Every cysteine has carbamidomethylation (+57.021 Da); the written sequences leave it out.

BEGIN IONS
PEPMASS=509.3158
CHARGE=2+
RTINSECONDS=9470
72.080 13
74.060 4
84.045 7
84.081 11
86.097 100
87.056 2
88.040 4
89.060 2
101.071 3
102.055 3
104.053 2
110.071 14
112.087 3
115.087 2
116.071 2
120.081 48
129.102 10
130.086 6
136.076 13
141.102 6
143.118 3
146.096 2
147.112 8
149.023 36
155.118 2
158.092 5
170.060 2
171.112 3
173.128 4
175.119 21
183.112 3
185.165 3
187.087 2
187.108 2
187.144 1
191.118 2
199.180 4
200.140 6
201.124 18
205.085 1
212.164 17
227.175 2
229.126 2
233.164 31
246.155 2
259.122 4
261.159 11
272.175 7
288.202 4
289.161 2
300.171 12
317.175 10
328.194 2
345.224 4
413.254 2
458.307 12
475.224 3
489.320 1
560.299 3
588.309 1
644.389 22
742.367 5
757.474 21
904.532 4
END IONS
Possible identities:
1. LFLWLVAR [0.99]
PTMs: none | Chemical formula: C52H80N12O9 | Theoretical neutral mass: 1016.6171 Da | Intensity explained: 58% | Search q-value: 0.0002 | Residues whose order the peaks leave open: none
Fragment assignments:
* 86.097 = imm. L/I
* 120.081 = imm. F
* 233.164 = a2
* 644.389 = y5
* 757.474 = y6
* 175.119 = y1
* 72.080 = imm. V
* 458.307 = y4
* 300.171 = internal LW
* 261.159 = b2
* 272.175 = internal LW-CO
* 158.092 = y1-NH3
* 904.532 = y7
* 345.224 = y3
* 112.087 = imm. R-NH3
* 171.112 = internal VA
* 143.118 = internal VA-CO
* 413.254 = internal LWL
* 328.194 = y3-NH3
* 246.155 = y2
* 229.126 = y2-NH3

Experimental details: Origin (species): Schistosoma mansoni. Conditions of this sample: material: male posterior third (back end); time: adult, 45 days after mouse infection; sex: male. Digestion: trypsin.